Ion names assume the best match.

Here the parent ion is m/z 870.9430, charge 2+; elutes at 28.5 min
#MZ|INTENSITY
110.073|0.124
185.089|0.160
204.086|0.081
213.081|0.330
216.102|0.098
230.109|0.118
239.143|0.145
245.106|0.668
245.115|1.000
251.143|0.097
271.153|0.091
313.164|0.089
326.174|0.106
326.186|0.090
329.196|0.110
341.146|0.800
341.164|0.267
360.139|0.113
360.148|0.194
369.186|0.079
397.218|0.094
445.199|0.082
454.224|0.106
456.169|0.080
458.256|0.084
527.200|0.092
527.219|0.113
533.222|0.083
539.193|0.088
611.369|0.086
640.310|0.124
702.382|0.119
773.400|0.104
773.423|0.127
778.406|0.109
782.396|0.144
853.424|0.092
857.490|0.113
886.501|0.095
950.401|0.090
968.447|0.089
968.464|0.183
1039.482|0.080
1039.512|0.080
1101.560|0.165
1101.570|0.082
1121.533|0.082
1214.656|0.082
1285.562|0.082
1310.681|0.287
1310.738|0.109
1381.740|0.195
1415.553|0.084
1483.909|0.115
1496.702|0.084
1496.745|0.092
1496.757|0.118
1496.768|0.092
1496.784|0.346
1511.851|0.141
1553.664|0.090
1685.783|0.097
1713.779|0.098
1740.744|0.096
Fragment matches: 245.115 = y2 +PE, 360.139 = y3 +D, 702.382 = y6 +KTI, 773.400 = y7 +A, 886.501 = y8 +I, 1101.570 = y10 +TN, 1214.656 = y11 +I, 527.219 = b5, 640.310 = b6 +I, 968.464 = b9 +TNI, 1039.512 = b10 +A, 1381.740 = b13 +KTI, 1496.757 = b14 +D, 326.174 = int(IDP), 341.146 = int(PDQ), 456.169 = int(DPDQ), 458.256 = int(KTID)
Potential peptides:
1. ADPDQITNIAKTIDPE (confidence 90%)
Mods: none | Calculated mass: 1739.8578 Da | Cleavages seen: 7 of 15 | Protein: N-acetylglucosamine-6-sulfatase (GNS, P15586) | Protein positions: 483-498

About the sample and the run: The biological source of the sample is Homo sapiens. The sample: run type: fraction series; strain: IHW09075; material: HLA-homozygous B lymphoblastoid cells; medium: RPMI with 15% fetal bovine serum and sodium pyruvate; extract: HLA-DQ-bound peptides (SPVL3 antibody affinity eluate); fraction: RP-HPLC fraction 22. A protease was not used on the sample before the peptides were measured. Data were collected on TripleTOF 5600.